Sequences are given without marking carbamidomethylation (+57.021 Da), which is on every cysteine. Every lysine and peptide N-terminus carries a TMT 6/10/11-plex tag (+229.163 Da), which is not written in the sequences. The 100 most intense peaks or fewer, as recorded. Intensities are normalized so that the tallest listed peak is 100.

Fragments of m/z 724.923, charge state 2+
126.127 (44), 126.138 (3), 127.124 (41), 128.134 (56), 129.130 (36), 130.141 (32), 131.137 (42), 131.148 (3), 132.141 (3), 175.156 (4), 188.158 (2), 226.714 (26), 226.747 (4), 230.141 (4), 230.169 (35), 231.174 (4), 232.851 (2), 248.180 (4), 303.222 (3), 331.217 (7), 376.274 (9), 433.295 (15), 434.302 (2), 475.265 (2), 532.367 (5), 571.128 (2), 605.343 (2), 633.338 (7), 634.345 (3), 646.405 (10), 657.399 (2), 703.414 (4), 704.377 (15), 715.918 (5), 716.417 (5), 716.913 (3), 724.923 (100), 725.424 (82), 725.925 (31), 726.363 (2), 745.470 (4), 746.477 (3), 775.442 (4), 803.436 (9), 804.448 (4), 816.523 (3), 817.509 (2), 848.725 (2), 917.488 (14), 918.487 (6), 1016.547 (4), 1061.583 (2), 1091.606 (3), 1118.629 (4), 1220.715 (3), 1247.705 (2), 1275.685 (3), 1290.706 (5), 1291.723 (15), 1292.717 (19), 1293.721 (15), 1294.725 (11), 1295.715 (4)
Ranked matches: {"TGSGTAVNVGK": "99%"}
PTMs: only the fixed ones | Calculated monoisotopic mass: 1447.8400 Da | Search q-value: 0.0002
Peaks accounted for:
reporter	126.127
reporter	127.124
reporter	128.134
reporter	129.130
reporter	130.141
reporter	131.137
reporter	131.148
reporter 13C	132.141
cleaved tag	230.169
cleaved tag 13C	231.174
a1	303.222
b1	331.217
y1	376.274
y2	433.295
y2 13C	434.302
b3	475.265
y3	532.367
a5	605.343
b5	633.338
b5 13C	634.345
y4	646.405
b6	704.377
prec-H2O++	715.918
prec-H2O++ 13C	716.417
prec-H2O++ 13C2	716.913
prec++	724.923
prec++ 13C	725.424
prec++ 13C2	725.925
y5	745.470
y5 13C	746.477
a7	775.442
b7	803.436
b7 13C	804.448
y6	816.523
b8	917.488
b8 13C	918.487
b9	1016.547
y9	1061.583
y10	1118.629

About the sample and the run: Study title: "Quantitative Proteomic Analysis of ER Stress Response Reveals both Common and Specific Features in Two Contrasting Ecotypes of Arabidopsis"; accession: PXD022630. This sample is of Arabidopsis thaliana origin. The sample: material: whole seedlings. Digest: trypsin. The mass spectrometer used was Q Exactive, with HCD as the fragmentation method.